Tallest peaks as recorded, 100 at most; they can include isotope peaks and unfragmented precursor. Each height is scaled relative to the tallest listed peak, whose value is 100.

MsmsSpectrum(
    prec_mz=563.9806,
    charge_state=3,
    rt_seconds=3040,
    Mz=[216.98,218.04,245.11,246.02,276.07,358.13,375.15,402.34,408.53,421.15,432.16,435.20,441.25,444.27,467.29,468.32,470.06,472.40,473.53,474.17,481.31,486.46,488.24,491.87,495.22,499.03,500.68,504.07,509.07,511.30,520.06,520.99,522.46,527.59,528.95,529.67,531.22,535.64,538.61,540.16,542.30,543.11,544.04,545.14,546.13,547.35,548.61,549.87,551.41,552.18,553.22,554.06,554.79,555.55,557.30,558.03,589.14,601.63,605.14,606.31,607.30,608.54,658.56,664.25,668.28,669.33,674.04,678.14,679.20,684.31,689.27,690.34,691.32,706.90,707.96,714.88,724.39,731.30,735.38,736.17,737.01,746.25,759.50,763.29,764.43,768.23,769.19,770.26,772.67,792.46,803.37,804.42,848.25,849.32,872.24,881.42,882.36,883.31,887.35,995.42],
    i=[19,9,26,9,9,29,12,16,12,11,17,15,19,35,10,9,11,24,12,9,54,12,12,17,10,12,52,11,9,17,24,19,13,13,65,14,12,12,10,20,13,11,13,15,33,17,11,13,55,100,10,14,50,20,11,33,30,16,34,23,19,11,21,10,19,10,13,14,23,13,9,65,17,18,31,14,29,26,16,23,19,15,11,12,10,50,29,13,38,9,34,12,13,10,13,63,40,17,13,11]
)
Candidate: KVGEATETALTTLVEK, 99%
Elemental formula: C73H128N18O27
Calculated monoisotopic mass: 1688.9196 Da
Precursor mass error: +0.2 ppm
Explained intensity: 24%
Neutral mass: 1688.920 Da
Annotated peaks: 690.34 (y6), 551.41 (b11++), 500.68 (b10++), 772.67 (b15++), 444.27 (b9++), 803.37 (y7), 558.03 (parent-H2O+++), 707.96 (b14++), 589.14 (y5), 358.13 (b7++ or y3-NH3), 658.56 (b13++), 691.32 (y6 isotope), 887.35 (b9), 488.24 (y4 or y9++), 375.15 (y3), 804.42 (y7 isotope), 276.07 (y2)

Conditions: Proteins were proteolysed with trypsin. Frag. method: CID. Fragment m/z values are accurate only to about 0.5.